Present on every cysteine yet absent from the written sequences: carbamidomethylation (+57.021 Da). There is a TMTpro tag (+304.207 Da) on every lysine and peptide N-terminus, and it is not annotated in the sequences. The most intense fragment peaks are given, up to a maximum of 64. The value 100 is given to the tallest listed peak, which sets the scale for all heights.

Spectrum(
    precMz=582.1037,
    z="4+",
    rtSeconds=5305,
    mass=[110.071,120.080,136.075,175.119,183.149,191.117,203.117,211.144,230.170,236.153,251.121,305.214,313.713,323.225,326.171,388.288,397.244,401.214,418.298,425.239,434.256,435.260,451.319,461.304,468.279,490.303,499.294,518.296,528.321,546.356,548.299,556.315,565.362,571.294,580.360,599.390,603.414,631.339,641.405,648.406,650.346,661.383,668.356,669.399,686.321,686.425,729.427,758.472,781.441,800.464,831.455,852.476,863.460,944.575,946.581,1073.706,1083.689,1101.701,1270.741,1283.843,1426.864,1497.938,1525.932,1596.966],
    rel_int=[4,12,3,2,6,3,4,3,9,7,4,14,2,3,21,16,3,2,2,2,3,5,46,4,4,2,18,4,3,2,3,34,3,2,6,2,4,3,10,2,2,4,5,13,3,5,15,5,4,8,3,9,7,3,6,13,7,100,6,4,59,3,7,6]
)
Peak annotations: {"110.071": "imm. H", "120.080": "imm. F", "183.149": "internal PL-CO", "211.144": "internal PL", "305.214": "intact tag", "326.171": "internal PLD", "425.239": "internal PLDV", "451.319": "y1", "499.294": "b2", "528.321": "a3", "556.315": "b3", "603.414": "internal GLK", "641.405": "a4", "669.399": "b4", "729.427": "y3", "758.472": "internal KPLD", "800.464": "y4", "1073.706": "a5", "1083.689": "b5-H2O", "1101.701": "b5", "1426.864": "b8", "1497.938": "a9", "1525.932": "b9", "1596.966": "b10"}
Interpretation: GHGLKPLDVAFMK
Probability: 99%
Modifications: only the fixed ones
Error: -0.1 ppm
Bond coverage: 8 of 12
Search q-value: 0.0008
Protein's organism: Mus musculus
Observed mass: 2324.386 Da
Termini: one end was not made by the enzyme
Stretches of unproven order: G1-H2, P6-D8, F11-M12

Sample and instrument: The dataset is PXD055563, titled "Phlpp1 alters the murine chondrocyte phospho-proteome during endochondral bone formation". Source species: Mus musculus. Conditions of this sample: material: chondrocytes; extract: total protein (unenriched); fraction: 09. Digestion of the proteins employed trypsin. Mass spectrometer used: Orbitrap Fusion Lumos.